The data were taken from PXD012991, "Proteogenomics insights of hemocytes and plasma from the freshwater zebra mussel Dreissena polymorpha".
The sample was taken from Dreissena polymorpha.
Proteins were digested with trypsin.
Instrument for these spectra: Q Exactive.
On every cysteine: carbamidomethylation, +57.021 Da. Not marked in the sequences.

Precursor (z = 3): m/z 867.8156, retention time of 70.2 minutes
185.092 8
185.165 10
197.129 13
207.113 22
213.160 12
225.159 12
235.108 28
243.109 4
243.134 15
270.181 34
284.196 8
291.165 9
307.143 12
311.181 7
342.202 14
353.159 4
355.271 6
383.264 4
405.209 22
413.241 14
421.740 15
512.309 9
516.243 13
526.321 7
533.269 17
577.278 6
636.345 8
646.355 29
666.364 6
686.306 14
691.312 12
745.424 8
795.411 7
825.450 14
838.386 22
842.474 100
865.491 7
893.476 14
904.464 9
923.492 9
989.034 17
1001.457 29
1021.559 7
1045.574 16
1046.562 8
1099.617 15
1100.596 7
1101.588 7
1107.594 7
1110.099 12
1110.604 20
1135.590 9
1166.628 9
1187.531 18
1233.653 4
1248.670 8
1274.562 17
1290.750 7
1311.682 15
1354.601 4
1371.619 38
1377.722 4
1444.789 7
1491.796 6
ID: VAVLELNQPGRLPDTGVPVLQNGSK - secure, 99%
Mods: none; Formula: C114H193N33O36; Theoretical neutral mass: 2600.4286 Da; Protein: Coronin (DPMN_056137, A0A9D4CSN0); Position in protein: 55-79
Fragment matches: 185.165 internal-VL-CO; 197.129 internal-VP; 213.160 internal-VL; 243.109 internal-NQ; 243.134 internal-LE; 270.181 b3+; 284.196 internal-AVL; 291.165 y3+; 311.181 internal-PGR; 342.202 internal-VLE; 355.271 a4+; 383.264 b4+; 405.209 y4+; 413.241 internal-AVLE; 421.740 y8++; 512.309 b5+; 516.243 y5-NH3+; 533.269 y5+; 636.345 internal-PGRLPD; 646.355 y6+; 745.424 y7+; 825.450 y8-NH3+; 842.474 y8+; 923.492 y18-NH3++; 989.034 y19++; 1021.559 b10+; 1045.574 y20++; 1099.617 y11+; 1101.588 y21-NH3++; 1110.099 y21++; 1110.604 y21++ iso1; 1166.628 y22++; 1290.750 b12+; 1311.682 y13+